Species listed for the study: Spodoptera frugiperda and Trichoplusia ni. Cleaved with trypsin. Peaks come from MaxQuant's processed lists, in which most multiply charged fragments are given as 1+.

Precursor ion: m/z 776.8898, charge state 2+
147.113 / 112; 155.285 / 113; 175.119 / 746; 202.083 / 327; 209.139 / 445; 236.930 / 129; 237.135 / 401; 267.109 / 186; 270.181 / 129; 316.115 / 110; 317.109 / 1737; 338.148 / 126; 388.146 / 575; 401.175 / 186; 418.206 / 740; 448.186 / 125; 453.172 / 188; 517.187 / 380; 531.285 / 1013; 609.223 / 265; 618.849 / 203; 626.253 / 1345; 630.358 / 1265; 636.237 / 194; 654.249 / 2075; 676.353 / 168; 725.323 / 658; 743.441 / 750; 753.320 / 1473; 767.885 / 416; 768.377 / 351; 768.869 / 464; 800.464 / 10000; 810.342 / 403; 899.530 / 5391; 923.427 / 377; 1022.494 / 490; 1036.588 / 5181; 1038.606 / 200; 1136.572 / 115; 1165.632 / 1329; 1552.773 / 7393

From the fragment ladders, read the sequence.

The precursor's neutral mass is 1551.765 Da, given m/z 776.8898 and charge 2+.

y ions read from the C-terminal end; the starting point is water plus a proton (19.018):
y1 175.119: +156.101 = R
y3 418.206: +243.087 = perhaps D + Q, or E + N, or G + W (order unknown)
y4 531.285: +113.079 = L/I
y5 630.358: +99.073 = V
y6 743.441: +113.083 = L/I
y7 800.464: +57.023 = G
y8 899.530: +99.066 = V
y9 1036.588: +137.058 = H
y10 1165.632: +129.044 = E
From the end of the y ladder to the whole peptide (MH+): 387.14 = a stretch of undetermined residues

b ladder, read from the N-terminal end, beginning with a proton (1.007):
b2 202.083: +201.076 = perhaps N + S (order unknown)
b3 317.109: +115.026 = D
b4 388.146: +71.037 = A
b5 517.187: +129.041 = E
b6 654.249: +137.062 = H
b7 753.320: +99.071 = V
b8 810.342: +57.022 = G
b9 923.427: +113.085 = L/I
b10 1022.494: +99.067 = V

Putting the steps together: [201.076]DAEHVGLVL[243.087]R. This is not a full sequence. L is written for L/I.

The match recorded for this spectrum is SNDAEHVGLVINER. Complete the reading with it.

- SN: calculated 201.075, observed 201.076
- NE: calculated 243.086, observed 243.087
The peptide's calculated mass is 1551.764 Da.

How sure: firm, 99%
Annotation: 175.12 y1, 202.08 b2, 209.14 int(HV-28), 237.14 int(HV), 267.11 int(EH), 270.18 int(VGL), 316.12 int(DAE), 317.11 b3, 338.15 int(AEH), 388.15 b4, 401.18 y3-17, 418.21 y3, 453.17 int(DAEH), 517.19 b5, 531.29 y4, 626.25 a6, 630.36 y5, 636.24 b6-18, 654.25 b6, 676.35 y12^2, 725.32 a7, 743.44 y6, 753.32 b7, 767.89 p-18^2, 768.38 p-17^2, 800.46 y7, 810.34 b8, 899.53 y8, 923.43 b9, 1022.49 b10, 1036.59 y9, 1165.63 y10, 1552.77 p